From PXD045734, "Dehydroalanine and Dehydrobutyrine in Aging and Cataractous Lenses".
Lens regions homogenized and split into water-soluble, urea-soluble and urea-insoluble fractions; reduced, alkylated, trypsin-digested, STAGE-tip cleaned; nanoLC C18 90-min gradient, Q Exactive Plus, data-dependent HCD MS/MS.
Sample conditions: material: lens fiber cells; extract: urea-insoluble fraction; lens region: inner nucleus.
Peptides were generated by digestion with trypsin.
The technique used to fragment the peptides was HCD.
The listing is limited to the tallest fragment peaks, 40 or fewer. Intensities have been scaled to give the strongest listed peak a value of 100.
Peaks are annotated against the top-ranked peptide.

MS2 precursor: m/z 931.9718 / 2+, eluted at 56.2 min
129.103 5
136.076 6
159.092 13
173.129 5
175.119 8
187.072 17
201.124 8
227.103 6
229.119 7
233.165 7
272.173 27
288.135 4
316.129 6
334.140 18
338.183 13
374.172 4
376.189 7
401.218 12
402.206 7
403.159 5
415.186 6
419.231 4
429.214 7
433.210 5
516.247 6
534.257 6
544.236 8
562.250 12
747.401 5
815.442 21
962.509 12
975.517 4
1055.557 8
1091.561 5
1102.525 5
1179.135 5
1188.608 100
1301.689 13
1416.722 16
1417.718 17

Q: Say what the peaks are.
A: 175.119: y1, 272.173: y2, 401.218: y3, 815.442: y7, 962.509: y8, 1091.561: y9, 1188.608: y10, 1301.689: y11, 1416.722: y12, 187.072: b2, 334.140: b3, 562.250: b5, 316.129: b3-H2O, 429.214: b4-H2O, 544.236: b5-H2O, 534.257: a5, 201.124: int(ID-CO), 227.103: int(PE), 229.119: int(ID), 374.172: int(PEF), 376.189: int(FID), 433.210: int(GFID), 1417.718: y12 isotope

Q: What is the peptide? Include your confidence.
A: Q[Deamidated]GFIDLPEFPFGLEPR
Est. probability: 99%

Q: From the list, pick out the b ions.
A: b2, b3 and b5.